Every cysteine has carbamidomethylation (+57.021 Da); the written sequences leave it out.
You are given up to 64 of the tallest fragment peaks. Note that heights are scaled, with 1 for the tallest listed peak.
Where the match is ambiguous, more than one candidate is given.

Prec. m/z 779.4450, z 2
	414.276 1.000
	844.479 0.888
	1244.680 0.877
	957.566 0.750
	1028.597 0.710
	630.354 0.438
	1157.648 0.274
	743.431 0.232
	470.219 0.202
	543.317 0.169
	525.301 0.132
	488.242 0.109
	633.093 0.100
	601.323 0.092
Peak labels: 414.276 y4; 543.317 y5 +E; 630.354 y6 +S; 743.431 y7 +L; 844.479 y8 +T; 957.566 y9 +L; 1028.597 y10 +A; 1157.648 y11 +E; 1244.680 y12 +S; 601.323 b6; 525.301 y5-H2O
Proposed peptides:
1. ISLSEALTLSEPLGK: secure, 99%
Modifications: none
Chemical formula: C69H120N16O24
Error: +6.0 ppm
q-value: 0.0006
Order not fixed by the main ion series: I1-L3, P12-K15

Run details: The sample was taken from Arabidopsis thaliana. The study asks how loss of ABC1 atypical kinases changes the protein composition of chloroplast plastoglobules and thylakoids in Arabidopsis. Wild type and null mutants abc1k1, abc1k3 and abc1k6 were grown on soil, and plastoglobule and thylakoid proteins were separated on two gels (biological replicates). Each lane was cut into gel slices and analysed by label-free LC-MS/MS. For digestion, trypsin was used. The instrument in this experiment was Q Exactive.